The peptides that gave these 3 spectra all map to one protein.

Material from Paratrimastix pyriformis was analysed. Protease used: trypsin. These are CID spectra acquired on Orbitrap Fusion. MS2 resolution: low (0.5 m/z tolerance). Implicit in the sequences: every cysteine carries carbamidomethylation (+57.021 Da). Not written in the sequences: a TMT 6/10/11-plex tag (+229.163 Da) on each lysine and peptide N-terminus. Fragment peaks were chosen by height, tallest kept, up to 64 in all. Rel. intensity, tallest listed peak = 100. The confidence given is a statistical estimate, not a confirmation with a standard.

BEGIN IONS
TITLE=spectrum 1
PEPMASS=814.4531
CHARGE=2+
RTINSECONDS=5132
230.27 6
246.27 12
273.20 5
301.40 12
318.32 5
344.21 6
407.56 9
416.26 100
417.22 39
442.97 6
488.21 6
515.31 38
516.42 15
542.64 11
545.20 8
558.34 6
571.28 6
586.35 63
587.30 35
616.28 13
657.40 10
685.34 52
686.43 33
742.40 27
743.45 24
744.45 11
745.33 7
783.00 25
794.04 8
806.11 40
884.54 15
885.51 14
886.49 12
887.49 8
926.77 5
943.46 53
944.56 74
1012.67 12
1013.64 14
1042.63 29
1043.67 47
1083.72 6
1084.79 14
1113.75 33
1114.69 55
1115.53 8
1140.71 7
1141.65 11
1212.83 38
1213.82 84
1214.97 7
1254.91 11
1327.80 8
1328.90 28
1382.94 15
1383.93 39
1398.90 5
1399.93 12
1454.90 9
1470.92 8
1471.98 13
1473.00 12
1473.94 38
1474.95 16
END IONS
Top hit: ADVAVGAAQAGIEAR 0.99
Fragment ions: y2 246.27; a1 273.20; b1 301.40; b2 416.26; b2 isotope 417.22; y4 488.21; b3 515.31; b3 isotope 516.42; y5 545.20; a4 558.34; b4 586.35; y6 616.28; a5 657.40; b5 685.34; b6 742.40; b8 884.54; y10 943.46; b9 1012.67; y11 1042.63; b10 1083.72; y12 1113.75; b11 1140.71; y13 1212.83; y14 1327.80; b13 1382.94

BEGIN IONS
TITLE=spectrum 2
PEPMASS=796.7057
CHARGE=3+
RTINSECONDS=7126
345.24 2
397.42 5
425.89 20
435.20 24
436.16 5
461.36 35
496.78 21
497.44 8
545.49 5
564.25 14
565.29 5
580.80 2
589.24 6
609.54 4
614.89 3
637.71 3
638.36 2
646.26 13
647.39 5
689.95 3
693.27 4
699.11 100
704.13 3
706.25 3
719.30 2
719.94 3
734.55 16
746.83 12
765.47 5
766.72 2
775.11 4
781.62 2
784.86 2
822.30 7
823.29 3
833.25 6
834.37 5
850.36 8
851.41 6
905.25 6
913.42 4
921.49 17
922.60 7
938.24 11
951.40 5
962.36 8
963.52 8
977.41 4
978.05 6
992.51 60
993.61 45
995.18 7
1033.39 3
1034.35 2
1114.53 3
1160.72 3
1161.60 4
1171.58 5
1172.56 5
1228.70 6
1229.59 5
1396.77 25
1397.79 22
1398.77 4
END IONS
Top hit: DPFGFGAAPAGGYEEEEPYR 0.99
Fragment ions: b1 345.24; b6 2+ 425.89; y3 435.20; y3 isotope 436.16; b7 2+ 461.36; b8 2+ 496.78; y4 564.25; y4 isotope 565.29; b10 2+ 580.80; b3 589.24; y10 2+ 614.89; b4 646.26; b4 isotope 647.39; y5 693.27; y12 2+ 699.11; b13 2+ 719.30; y13 2+ 734.55; y6 822.30; y6 isotope 823.29; b6 850.36; b6 isotope 851.41; b7 921.49; b7 isotope 922.60; y7 951.40; b17 2+ 977.41; b8 992.51; b8 isotope 993.61; y8 1114.53; b10 1160.72; y9 1171.58; y9 isotope 1172.56; y12 1396.77; y12 isotope 1397.79

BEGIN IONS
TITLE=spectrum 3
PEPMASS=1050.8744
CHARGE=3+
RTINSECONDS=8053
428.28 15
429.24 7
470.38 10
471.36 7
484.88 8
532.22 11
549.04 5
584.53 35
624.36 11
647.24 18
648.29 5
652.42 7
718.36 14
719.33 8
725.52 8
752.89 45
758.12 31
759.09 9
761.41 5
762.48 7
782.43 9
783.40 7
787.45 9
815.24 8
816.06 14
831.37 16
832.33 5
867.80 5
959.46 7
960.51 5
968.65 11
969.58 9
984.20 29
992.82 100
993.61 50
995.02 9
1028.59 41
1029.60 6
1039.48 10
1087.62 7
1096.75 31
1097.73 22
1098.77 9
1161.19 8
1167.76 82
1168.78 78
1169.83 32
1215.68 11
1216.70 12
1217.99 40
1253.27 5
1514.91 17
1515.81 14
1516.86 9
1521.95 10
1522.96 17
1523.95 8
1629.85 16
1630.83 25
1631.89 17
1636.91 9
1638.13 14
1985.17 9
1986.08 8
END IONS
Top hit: VVPVTGWQAPGTVDPAMQQQLADEEVR 0.99
Fragment ions: b2 428.28; b7 2+ 484.88; y4 532.22; b8 2+ 549.04; b9 2+ 584.53; b4 624.36; y5 647.24; y5 isotope 648.29; y6 718.36; y6 isotope 719.33; b5 725.52; b13-H2O 2+ 752.89; y13 2+ 758.12; b13 2+ 761.41; b6 782.43; y14 2+ 815.24; y7 831.37; y7 isotope 832.33; b15 2+ 867.80; y8 959.46; y8 isotope 960.51; b7 or b17 2+ 968.65; y18 2+ 992.82; y9 1087.62; b8 or b19 2+ 1096.75; b9 1167.76; y10 1215.68; y13 1514.91; y13 isotope 1515.81; b13 1521.95; y14 1629.85; b14 1636.91

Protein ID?
Heat shock 70 kDa protein 14 (PAPYR_6858, A0ABQ8UEE5).

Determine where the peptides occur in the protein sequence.
VVPVTGWQAPGTVDPAMQQQLADEEVR (751-777), ADVAVGAAQAGIEAR (918-932), DPFGFGAAPAGGYEEEEPYR (1060-1079).

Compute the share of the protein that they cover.
62/1232 residues (5%).